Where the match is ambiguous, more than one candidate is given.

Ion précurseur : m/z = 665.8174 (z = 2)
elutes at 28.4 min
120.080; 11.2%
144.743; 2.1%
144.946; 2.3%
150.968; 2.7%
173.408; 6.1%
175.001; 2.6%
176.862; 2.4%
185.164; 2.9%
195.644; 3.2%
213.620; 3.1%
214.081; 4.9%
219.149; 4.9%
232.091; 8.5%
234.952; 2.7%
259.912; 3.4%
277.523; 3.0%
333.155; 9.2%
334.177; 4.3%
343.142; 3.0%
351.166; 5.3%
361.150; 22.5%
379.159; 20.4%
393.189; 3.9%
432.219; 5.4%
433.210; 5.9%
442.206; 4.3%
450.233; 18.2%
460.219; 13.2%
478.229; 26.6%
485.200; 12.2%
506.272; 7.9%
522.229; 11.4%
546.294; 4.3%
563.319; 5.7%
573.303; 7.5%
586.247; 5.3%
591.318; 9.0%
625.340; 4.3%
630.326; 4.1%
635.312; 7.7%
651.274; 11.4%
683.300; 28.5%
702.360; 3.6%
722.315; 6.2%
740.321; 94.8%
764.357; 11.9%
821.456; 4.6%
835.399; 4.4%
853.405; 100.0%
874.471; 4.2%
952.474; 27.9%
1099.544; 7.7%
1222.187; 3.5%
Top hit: SGSFVLGPTHEEA
How sure: very strong
Mods: none; Calculated mass: 1329.6201 Da; Precursor mass error: +0.1 ppm; Matched intensity: 76%; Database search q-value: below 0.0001; Species: Ferrimicrobium acidiphilum; Order taken from the database: S1-S3, H10-A13
Ions assigned: 120.08 is imm(F); 214.08 is b3-H2O; 232.09 is b3; 334.18 is internal-SFV; 351.17 is a4; 361.15 is b4-H2O; 379.16 is b4; 393.19 is internal-GPTH; 450.23 is a5; 460.22 is b5-H2O; 478.23 is b5; 485.20 is y4; 563.32 is a6; 573.30 is b6-H2O; 586.25 is y5; 591.32 is b6; 630.33 is b7-H2O; 683.30 is y6; 722.32 is y7-H2O; 740.32 is y7; 835.40 is y8-H2O; 853.41 is y8; 952.47 is y9; 1099.54 is y10

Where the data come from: Biological source: Ferrimicrobium acidiphilum DSM 19497. The protease here was trypsin. Acquisition: HCD on Orbitrap Fusion.